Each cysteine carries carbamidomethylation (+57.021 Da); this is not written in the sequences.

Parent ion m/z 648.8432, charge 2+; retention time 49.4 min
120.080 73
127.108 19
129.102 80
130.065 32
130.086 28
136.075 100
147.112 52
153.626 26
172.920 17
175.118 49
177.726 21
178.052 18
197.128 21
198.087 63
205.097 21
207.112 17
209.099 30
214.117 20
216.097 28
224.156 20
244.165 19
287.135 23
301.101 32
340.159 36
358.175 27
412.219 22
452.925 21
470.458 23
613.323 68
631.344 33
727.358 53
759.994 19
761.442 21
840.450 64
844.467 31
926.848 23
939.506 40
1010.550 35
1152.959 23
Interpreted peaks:
immonium F 120.080
y1 175.118
b3-H2O 198.087
int FG 205.097
int AAA 214.117
b3 216.097
b4 287.135
b5-H2O 340.159
b5 358.175
y7-NH3^2 412.219
y5 613.323
y6 727.358
y7 840.450
y8 939.506
y9 1010.550
Possible peptides:
#1 GSAAAVLNPHFGR, 99%
Theoretical neutral mass: 1295.6735 Da | Mass error: -1.2 ppm | Intensity explained: 46% | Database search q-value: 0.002 | Peptide ends: one end was not made by the enzyme | Order taken from the database: G1-A3, P9-G12

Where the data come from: The sample: organism: Clostridium kluyveri-dominated enrichment culture; material: cell pellet; medium: mineral medium. Peptides were generated by digestion with trypsin. Mass spectrometer: Q Exactive. Fragmentation method: HCD.